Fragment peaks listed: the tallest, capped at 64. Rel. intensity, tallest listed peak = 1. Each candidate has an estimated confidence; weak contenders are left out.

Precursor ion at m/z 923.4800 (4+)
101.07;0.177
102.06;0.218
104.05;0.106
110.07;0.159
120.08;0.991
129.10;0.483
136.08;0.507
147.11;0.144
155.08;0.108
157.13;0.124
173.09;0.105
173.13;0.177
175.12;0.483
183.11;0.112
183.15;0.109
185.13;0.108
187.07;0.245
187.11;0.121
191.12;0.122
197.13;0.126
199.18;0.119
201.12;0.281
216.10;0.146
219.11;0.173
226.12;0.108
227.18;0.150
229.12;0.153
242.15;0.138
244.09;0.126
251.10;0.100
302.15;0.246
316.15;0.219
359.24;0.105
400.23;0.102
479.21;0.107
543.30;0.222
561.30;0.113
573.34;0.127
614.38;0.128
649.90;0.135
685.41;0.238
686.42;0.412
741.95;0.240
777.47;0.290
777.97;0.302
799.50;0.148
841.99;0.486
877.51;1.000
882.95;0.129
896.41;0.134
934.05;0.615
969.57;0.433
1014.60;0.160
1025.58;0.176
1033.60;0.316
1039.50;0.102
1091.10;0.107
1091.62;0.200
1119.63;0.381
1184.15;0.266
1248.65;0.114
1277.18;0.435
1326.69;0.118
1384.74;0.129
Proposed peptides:
1) ATFAGLYSLDVGEEGDQAIAEALAAPSRFVLKPQR - firm, 99%
Calculated mass: 3689.9053 Da
Precursor mass error: -3.9 ppm
Matched intensity: 79%
Organism: Homo sapiens
Precursor neutral mass: 3689.891 Da
Order not fixed by the main ion series: A1-T2, F3-L6, Y7-D10, P26-K32, P33-Q34
Matched peaks:
101.07	Imm-Q
102.06	Imm-E
120.08	Imm-F
136.08	Imm-Y
155.08	b2-18
157.13	int(AI-28)
173.09	b2
173.13	int(SL-28)
175.12	y1
183.11	int(SL-18)
185.13	int(AI)
187.07	int(GE)
191.12	int(FA-28)
201.12	int(SL)
216.10	int(DQ-28)
219.11	int(FA)
226.12	int(PQ)
229.12	int(LD)
242.15	int(AGL)
244.09	int(DQ)
251.10	int(YS)
302.15	b3-18
316.15	int(SLD)
400.23	y3
479.21	int(YSLD)
543.30	b6-18
561.30	b6
614.38	y10^2+
649.90	y11^2+
685.41	y12^2+
741.95	y13^2+
777.47	y14^2+
777.97	y14^2+ isotope
841.99	y15^2+
877.51	y16^2+
934.05	y17^2+
969.57	y18^2+
1033.60	y19^2+
1039.50	b10
1091.10	y20^2+
1091.62	y20^2+ isotope
1119.63	y21^2+
1184.15	y22^2+
1248.65	y23^2+
1277.18	y24^2+
1326.69	y25^2+

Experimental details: The analysed material came from Homo sapiens. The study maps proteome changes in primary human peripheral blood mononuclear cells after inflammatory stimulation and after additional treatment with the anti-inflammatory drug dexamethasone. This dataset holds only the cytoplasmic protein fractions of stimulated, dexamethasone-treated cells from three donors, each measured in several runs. Conditions of this sample: material: peripheral blood mononuclear cells; treatment: inflammatory stimulation plus dexamethasone; extract: cytoplasmic proteins. The enzyme used for digestion was trypsin. How were the ions fragmented? By HCD.